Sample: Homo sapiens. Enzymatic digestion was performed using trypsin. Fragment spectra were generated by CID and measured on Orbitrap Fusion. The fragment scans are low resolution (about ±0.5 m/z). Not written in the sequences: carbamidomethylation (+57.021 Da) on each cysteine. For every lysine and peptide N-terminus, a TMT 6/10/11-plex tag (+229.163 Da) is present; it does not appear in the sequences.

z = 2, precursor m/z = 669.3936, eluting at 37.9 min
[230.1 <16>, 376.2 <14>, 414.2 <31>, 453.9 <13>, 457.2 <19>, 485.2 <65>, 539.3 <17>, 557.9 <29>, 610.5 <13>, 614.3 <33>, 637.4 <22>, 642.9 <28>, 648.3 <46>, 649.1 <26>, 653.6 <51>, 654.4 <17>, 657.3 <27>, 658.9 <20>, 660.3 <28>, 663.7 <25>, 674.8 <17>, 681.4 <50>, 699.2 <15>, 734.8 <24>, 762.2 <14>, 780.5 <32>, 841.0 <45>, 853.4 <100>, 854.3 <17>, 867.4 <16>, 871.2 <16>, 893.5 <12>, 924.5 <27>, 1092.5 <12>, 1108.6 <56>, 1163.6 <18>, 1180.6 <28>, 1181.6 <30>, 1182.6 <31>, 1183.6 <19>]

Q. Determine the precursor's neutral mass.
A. Multiplying (m/z − 1.00728) by 2 gives a neutral mass of 1336.773 Da.

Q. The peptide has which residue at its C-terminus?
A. R, arginine.

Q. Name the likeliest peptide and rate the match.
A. PSAPVVSGPAAR
Certainty: near certain, 99%

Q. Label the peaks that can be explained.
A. 657.3 -> y7; 853.4 -> y9; 485.2 -> b3; 681.4 -> b5; 780.5 -> b6; 867.4 -> b7; 1092.5 -> b10; 1163.6 -> b11; 453.9 -> y10-18^2; 457.2 -> a3; 414.2 -> y4 or b2; 924.5 -> y10 or b8; 660.3 -> precursor-18^2; 854.3 -> y9 M+1

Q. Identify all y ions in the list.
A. y7 and y9.

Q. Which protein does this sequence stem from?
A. Tyrosine-protein phosphatase non-receptor type substrate 1 (SIRPA, P78324), residues 148 to 159; it is shared, with other genes numbering 1.

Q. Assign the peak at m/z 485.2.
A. The signal at m/z 485.2 corresponds to b3, namely the first 3 residues (PSA), charge 1+.